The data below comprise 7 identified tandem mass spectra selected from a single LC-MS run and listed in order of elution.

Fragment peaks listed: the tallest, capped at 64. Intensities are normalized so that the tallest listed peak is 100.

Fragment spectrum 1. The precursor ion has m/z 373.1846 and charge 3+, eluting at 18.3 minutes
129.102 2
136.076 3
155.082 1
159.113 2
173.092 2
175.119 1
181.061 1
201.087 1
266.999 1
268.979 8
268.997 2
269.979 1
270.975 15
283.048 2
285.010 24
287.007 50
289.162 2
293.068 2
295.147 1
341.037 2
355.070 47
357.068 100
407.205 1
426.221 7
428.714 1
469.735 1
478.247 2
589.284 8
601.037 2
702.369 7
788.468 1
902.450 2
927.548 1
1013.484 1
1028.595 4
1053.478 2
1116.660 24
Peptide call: SQAEIYHNR, probability 0.90
Peak annotations: y1 175.12 | y2 289.16 | y3 426.22 | y4 589.28 | y4++ 295.15 | y5 702.37 | y7 902.45 | y6-H2O++ 407.21 | y8-NH3 1013.48 | imm. Y 136.08

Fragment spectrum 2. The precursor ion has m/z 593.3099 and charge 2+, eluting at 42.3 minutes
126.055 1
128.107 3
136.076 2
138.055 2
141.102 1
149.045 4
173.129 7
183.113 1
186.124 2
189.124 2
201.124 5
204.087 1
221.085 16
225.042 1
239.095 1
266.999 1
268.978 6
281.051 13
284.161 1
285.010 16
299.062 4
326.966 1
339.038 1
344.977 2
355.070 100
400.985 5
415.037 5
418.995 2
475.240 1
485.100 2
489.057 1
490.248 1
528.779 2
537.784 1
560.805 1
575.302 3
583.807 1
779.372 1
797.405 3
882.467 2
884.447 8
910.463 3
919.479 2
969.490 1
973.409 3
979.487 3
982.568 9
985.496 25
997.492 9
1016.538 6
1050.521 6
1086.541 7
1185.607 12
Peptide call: VTTSTRTYSLG, probability 0.99
Peak annotations: y2 189.12 | y7 797.41 | y8 884.45 | y9 985.50 | y10 1086.54 | b2 201.12 | b5 490.25 | b8 910.46 | b9 997.49 | b2-H2O 183.11 | b3-H2O 284.16 | b9-H2O 979.49 | a2 173.13 | a8 882.47 | parent 1185.61 | imm. Y 136.08

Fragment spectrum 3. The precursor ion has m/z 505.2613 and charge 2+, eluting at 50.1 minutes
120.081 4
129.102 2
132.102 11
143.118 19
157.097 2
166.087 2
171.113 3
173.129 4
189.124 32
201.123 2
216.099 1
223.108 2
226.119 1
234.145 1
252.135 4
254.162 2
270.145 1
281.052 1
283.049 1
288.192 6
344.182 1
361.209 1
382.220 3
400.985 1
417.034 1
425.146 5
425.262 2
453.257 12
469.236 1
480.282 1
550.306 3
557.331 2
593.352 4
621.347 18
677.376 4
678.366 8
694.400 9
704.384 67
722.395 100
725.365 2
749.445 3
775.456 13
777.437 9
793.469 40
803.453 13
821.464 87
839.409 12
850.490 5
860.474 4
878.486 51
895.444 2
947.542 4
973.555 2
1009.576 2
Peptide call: AVNNMFVSK, probability 0.90
Peak annotations: y2 234.15 | y4 480.28 | y6 725.37 | y7 839.41 | b2 171.11 | y1-H2O 129.10 | a2 143.12 | imm. F 120.08
Likely also present: RPQAPATVGL (2+), giving y1 132.10 | y2 189.12 | b2 254.16 | y3 288.19 | b3 382.22 | b4 453.26 | y6 557.33 | b6 621.35 | b7 722.40 | b8 821.46 | b9 878.49

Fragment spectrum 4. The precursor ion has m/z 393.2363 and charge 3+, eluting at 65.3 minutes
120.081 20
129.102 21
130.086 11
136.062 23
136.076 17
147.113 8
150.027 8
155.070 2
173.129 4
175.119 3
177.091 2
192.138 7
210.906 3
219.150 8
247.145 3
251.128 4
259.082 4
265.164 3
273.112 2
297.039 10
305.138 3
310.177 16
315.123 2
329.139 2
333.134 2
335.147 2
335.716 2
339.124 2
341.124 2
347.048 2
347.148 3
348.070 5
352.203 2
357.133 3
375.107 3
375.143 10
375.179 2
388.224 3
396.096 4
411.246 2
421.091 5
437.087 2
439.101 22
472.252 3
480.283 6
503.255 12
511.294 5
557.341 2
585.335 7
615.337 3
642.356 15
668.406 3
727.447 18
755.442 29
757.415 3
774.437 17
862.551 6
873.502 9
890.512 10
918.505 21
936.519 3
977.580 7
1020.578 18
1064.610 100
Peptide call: ISDRLIGIYK, probability 0.99
Peak annotations: y1 147.11 | y2 310.18 | y4 480.28 | y7 862.55 | y8 977.58 | y9 1064.61 | b4 472.25 | b5 585.34 | b7 755.44 | y1-H2O 129.10 | y1-NH3 130.09 | a2 173.13 | a5 557.34 | a7 727.45 | imm. Y 136.08

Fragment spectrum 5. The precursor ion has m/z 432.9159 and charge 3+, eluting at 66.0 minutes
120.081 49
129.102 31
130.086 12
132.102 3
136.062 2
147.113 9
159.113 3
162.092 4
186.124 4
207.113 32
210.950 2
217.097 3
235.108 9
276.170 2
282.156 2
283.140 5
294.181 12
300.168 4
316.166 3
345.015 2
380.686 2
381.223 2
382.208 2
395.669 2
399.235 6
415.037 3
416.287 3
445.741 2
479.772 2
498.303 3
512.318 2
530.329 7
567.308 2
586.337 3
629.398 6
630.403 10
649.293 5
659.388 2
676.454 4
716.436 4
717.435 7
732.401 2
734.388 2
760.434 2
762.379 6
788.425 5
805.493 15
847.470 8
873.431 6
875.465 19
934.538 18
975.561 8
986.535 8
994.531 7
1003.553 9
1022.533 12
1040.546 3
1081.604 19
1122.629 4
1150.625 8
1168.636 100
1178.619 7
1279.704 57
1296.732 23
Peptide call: KSFEERLIFK, probability 0.99
Peak annotations: y1 147.11 | y2 294.18 | y5 676.45 | y6 805.49 | y7 934.54 | y8 1081.60 | y9 1168.64 | b7++ 445.74 | b8 1003.55 | b9 1150.63 | y1-H2O 129.10 | y1-NH3 130.09 | y2-H2O 276.17 | b6-NH3++ 380.69 | b8-NH3 986.54 | b9-NH3++ 567.31 | a8 975.56 | a9 1122.63 | parent 1296.73 | int. SF-CO 207.11 | int. SF-H2O 217.10 | int. SF 235.11 | int. ERL-H2O 381.22 | int. ERL 399.24 | int. ERLI 512.32 | imm. F 120.08

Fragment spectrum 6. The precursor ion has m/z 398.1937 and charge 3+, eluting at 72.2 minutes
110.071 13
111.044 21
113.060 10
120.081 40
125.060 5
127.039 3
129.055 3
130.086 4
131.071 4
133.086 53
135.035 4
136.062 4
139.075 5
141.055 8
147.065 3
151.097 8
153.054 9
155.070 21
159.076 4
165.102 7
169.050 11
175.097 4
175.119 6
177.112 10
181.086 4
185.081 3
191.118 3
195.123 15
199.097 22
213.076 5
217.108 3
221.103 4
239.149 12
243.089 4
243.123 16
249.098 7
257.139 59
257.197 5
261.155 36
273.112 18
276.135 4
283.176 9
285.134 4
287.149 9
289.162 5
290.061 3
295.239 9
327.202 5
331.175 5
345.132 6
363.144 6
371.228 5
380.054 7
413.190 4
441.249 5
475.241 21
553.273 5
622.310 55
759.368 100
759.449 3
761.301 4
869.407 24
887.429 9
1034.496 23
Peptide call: SAFQHFWNR, probability 0.99
Peak annotations: y1 175.12 | y2 289.16 | y3 475.24 | y4 622.31 | y5 759.37 | y6 887.43 | y7 1034.50 | y8++ 553.27 | b2 159.08 | int. FQH 413.19 | imm. H 110.07 | imm. F 120.08

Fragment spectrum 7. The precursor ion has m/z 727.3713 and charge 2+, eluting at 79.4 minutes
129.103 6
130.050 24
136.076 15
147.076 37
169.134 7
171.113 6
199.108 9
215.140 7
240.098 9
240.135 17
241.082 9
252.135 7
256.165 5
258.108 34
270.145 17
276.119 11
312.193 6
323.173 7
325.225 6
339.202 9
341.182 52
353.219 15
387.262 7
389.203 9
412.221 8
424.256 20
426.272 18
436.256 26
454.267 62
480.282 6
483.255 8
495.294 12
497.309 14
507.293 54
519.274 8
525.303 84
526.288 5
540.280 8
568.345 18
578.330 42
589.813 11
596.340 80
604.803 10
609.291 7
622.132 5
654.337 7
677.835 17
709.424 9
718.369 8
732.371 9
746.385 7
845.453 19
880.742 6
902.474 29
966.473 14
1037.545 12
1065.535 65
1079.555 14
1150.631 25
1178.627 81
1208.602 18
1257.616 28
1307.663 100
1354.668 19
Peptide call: VPSERYLGYLEQ, probability 0.99
Peak annotations: y1 147.08 | y2 276.12 | y3 389.20 | y5 609.29 | y10 1257.62 | y11 1354.67 | y11++ 677.84 | b6 732.37 | b7 845.45 | b8 902.47 | b9 1065.54 | b10 1178.63 | b10++ 589.81 | b11 1307.66 | b11++ 654.34 | y1-NH3 130.05 | y2-H2O 258.11 | a2 169.13 | a3 256.17 | a9 1037.55 | a10 1150.63 | parent-H2O++ 718.37 | int. LG 171.11 | int. PSERYL 746.39 | imm. Y 136.08

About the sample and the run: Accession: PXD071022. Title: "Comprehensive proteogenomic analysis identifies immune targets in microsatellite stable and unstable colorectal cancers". Organism(s): Homo sapiens. Experimental condition: material: primary tumor tissue (colon); clinical group: gastrointestinal stromal tumor; extract: HLA class I peptides (W6/32 immunoprecipitation). Proteolytic digestion was not part of the sample preparation. Acquisition instrument: Orbitrap Ascend.